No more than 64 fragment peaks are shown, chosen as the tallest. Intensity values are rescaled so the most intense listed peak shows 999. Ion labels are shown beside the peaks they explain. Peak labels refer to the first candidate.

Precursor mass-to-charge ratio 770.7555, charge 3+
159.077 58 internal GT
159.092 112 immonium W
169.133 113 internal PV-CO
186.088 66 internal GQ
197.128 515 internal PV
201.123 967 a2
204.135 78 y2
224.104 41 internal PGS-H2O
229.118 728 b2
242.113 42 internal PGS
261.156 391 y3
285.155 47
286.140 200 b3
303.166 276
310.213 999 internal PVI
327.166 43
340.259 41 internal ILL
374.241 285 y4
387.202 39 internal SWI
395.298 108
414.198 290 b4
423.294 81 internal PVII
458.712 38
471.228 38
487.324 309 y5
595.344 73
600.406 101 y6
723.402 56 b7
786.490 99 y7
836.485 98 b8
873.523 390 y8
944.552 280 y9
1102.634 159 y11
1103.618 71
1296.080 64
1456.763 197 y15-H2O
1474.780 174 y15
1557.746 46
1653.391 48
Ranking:
1) DLGQPVIIPGSMGTASWILLGGK [0.99]
Calculated mass: 2309.2453 Da | Precursor mass error: -0.3 ppm | Matched intensity: 89% | Backbone bonds with an ion: 14 of 22 | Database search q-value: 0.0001 | Protein: tRNA-splicing ligase RtcB (rtcB, A0A060HJR9) | Location: 379-401 | Organism: Nitrososphaera viennensis | Neutral mass: 2309.245 Da

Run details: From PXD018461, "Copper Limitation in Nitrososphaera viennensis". The biological source of the sample is Nitrososphaera viennensis EN76. Digestion of the proteins employed trypsin. The measurements were made on Q Exactive Plus. Processing: isotope clusters collapsed and converted to charge 1; other peaks left as measured.